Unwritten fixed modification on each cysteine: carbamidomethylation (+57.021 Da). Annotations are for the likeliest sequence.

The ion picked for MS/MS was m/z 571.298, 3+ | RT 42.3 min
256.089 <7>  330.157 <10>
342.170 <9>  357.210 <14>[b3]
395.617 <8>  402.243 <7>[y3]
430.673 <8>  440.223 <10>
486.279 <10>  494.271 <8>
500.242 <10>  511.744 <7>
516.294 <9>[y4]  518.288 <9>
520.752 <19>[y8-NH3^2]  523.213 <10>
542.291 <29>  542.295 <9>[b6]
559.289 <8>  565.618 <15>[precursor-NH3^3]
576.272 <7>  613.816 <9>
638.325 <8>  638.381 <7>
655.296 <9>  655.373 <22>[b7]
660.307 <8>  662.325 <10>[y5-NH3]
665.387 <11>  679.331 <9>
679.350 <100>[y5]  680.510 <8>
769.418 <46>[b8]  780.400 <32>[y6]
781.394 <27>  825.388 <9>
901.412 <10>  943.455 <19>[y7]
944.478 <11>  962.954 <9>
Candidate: KEVGAGLNYTYNNLR 0.99
Modifications: none
Monoisotopic mass: 1710.8689 Da
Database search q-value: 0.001
Neutral mass: 1710.872 Da
Specificity: one end was not made by the enzyme
Stretches of unproven order: K1-V3, G4-G6, N13-R15

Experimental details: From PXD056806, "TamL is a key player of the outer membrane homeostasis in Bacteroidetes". Sample origin: Flavobacterium johnsoniae. Sample details: medium: CYE medium. The enzyme used for digestion was trypsin. Mass spectrometer: timsTOF Pro.